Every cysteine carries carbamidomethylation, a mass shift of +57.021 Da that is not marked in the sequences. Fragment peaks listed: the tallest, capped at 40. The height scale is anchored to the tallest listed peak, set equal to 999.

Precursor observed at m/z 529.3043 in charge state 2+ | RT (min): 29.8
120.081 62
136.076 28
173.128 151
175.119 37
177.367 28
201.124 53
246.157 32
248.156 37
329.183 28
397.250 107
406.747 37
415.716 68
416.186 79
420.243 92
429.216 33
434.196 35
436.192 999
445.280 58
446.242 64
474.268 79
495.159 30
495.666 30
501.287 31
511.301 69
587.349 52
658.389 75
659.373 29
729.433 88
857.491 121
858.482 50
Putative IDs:
- TVQAALDIAR - 99%
Modified residues: none
Formula: C45H80N14O15
Error: +1.2 ppm
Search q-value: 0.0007
Matched peaks:
120.081 62 none
136.076 28 none
173.128 151 a2
175.119 37 y1
177.367 28 none
201.124 53 b2
246.157 32 y2
248.156 37 none
329.183 28 b3
397.250 107 none
406.747 37 none
415.716 68 none
416.186 79 none
420.243 92 y8-H2O²⁺
429.216 33 none
434.196 35 none
436.192 999 none
445.280 58 none
446.242 64 none
474.268 79 y4
495.159 30 none
495.666 30 none
501.287 31 none
511.301 69 none
587.349 52 y5
658.389 75 y6
659.373 29 none
729.433 88 y7
857.491 121 y8
858.482 50 none

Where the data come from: Proteolysis was carried out with trypsin. Precursors were fragmented using HCD; instrument: LTQ Orbitrap Elite.